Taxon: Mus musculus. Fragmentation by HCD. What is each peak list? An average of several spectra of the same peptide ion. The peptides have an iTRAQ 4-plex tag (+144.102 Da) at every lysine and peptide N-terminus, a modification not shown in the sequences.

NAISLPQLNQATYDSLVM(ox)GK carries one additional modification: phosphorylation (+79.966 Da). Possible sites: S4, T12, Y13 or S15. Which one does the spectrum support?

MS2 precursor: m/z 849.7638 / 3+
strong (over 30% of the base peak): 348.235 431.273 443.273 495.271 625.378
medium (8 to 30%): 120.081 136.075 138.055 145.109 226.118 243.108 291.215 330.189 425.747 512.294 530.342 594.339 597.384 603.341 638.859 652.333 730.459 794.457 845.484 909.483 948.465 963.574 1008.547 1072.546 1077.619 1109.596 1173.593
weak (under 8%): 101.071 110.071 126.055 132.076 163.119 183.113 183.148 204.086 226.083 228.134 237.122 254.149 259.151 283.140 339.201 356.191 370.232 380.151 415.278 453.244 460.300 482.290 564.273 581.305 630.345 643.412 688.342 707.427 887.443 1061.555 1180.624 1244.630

The modification is placed on S4, which gives NAIS(ph)LPQLNQATYDSLVM(ox)GK. Agreement with b7 at 948.465, y9 at 1173.593 and y10 at 1244.630 is found for S4 but not for T12. The ion evidence from b7 at 948.465, y8 at 1072.546 and y9 at 1173.593 matches a modified S4 and not a modification on Y13. When tested against y6 at 794.457, y7 at 909.483 and y9 at 1173.593, the placement at S4 holds and the placement at S15 does not.

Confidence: secure, 99%
Interpreted peaks:
b5-H3PO4: 625.378
y2: 348.235
b3: 443.273
y3: 495.271
y3-CH4SO: 431.273
b4-H3PO4: 512.294
y4: 594.339
int. PQ: 226.118
y4-CH4SO: 530.342
y1: 291.215
Y immonium: 136.075
y7: 909.483
y6: 794.457
b2: 330.189
y6-CH4SO: 730.459
y9: 1173.593
y7-CH4SO: 845.484
b8-H3PO4: 963.574
y8: 1072.546
y9-CH4SO: 1109.596
int. NQ: 243.108
whole tag: 145.109
b7: 948.465
int. PQLNQA: 652.333
y8-CH4SO: 1008.547
b9-H3PO4: 1077.619
int. PQLN: 453.244
int. PQLNQ: 581.305
a3: 415.278
Q immonium: 101.071
y10: 1244.630
y5: 707.427
b1: 259.151
y10-CH4SO: 1180.624
int. LN: 228.134
int. LPQ: 339.201
b8: 1061.555
int. QLN: 356.191